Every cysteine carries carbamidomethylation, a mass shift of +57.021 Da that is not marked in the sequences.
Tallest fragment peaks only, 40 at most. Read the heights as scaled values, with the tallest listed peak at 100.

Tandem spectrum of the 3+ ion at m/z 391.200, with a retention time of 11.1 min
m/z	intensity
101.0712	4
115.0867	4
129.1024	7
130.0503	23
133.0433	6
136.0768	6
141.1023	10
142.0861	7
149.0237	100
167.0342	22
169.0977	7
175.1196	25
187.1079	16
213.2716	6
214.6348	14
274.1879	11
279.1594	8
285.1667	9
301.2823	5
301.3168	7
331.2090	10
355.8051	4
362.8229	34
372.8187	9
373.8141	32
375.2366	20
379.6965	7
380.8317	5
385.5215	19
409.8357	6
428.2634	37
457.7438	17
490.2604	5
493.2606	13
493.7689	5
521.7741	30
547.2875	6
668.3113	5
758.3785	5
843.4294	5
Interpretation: Q(+0.98)GARPGGGN(+0.98)TVR (confidence 98%)
Elemental formula: C46H78N18O18 | Calculated mass: 1170.5741 Da | Share of listed intensity explained: 29% | Backbone bonds with an ion: 9 of 11 | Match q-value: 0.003 | Protein's organism: Homo sapiens | Observed mass: 1170.578 Da | Order taken from the database: P5-G7
Annotation: y11(2+) = 521.7741, y1 = 175.1196, y3 = 375.2366, precursor-17(3+) = 385.5215, y9(2+) = 457.7438, y10(2+) = 493.2606, y2 = 274.1879, int(GAR) = 285.1667, y8(2+) = 379.6965, y5 = 547.2875, y8 = 758.3785, y4 = 490.2604

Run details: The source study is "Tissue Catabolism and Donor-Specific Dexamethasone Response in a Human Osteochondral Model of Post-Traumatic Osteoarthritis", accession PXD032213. Sample species: Homo sapiens. Conditions of this sample: material: articular cartilage; clinical group: normal (Collins grade 0-1); treatment: no treatment; time: 21 days culture; medium: low-glucose phenol red-free DMEM. Protease used: trypsin. Note that the data were acquired on Q Exactive HF-X with HCD fragmentation.